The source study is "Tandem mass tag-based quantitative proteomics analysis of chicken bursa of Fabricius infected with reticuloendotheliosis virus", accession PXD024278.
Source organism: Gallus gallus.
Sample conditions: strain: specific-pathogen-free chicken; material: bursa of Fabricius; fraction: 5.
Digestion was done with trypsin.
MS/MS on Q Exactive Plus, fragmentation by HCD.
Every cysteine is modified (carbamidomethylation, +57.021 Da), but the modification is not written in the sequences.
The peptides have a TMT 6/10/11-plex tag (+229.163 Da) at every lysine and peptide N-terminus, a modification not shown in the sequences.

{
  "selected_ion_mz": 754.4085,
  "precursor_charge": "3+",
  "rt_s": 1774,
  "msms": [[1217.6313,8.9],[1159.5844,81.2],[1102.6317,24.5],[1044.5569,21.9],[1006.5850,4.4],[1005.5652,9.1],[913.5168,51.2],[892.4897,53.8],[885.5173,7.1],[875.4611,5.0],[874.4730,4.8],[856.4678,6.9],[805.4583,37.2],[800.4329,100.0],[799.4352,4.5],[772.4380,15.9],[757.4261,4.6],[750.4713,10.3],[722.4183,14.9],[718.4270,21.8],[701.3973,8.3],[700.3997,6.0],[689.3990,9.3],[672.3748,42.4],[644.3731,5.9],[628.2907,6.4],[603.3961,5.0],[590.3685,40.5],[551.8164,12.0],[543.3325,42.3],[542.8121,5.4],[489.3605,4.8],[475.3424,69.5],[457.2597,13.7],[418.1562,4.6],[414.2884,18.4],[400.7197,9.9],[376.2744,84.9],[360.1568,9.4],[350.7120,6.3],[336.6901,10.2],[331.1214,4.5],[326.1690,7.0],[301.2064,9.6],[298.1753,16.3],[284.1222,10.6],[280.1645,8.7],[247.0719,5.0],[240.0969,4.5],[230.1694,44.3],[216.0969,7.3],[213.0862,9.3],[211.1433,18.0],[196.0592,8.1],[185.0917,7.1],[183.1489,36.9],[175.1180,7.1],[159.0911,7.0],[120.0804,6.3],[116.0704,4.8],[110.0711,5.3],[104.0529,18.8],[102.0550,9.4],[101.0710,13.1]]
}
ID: ALEEQLMDPLSSQDVK (very strong)
Modifications: only the fixed ones | Chemical formula: C92[13C]8H167N21[15N]2O33S | Calculated monoisotopic mass: 2260.2026 Da | Error: +0.5 ppm | Explained intensity: 85% | Bonds covered: 15 of 15 | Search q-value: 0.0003 | Species: Gallus gallus | Stretches of unproven order: none
Assigned peaks: y1 at 376.2744 | y2 at 475.3424 | y3 at 590.3685 | y4 at 718.4270 | y5 at 805.4583 | y6 at 892.4897 | y7 at 1005.5652 | y8 at 1102.6317 | y8^2 at 551.8164 | b1 at 301.2064 | b2 at 414.2884 | b3 at 543.3325 | b4 at 672.3748 | b5 at 800.4329 | b6 at 913.5168 | b7 at 1044.5569 | b8 at 1159.5844 | y4-NH3 at 701.3973 | y4-H2O^2 at 350.7120 | y6-H2O at 874.4730 | y6-NH3 at 875.4611 | y8-H2O^2 at 542.8121 | a5 at 772.4380 | a6 at 885.5173 | PL-CO internal at 183.1489 | DP-CO internal at 185.0917 | PL internal at 211.1433 | DP internal at 213.0862 | SQ internal at 216.0969 | MD internal at 247.0719 | PLS-H2O internal at 280.1645 | PLS internal at 298.1753 | DPL internal at 326.1690 | SQD internal at 331.1214 | LMD internal at 360.1568 | SSQD internal at 418.1562 | PLSSQD internal at 628.2907 | immonium Q at 101.0710 | immonium E at 102.0550 | immonium M at 104.0529 | intact tag at 230.1694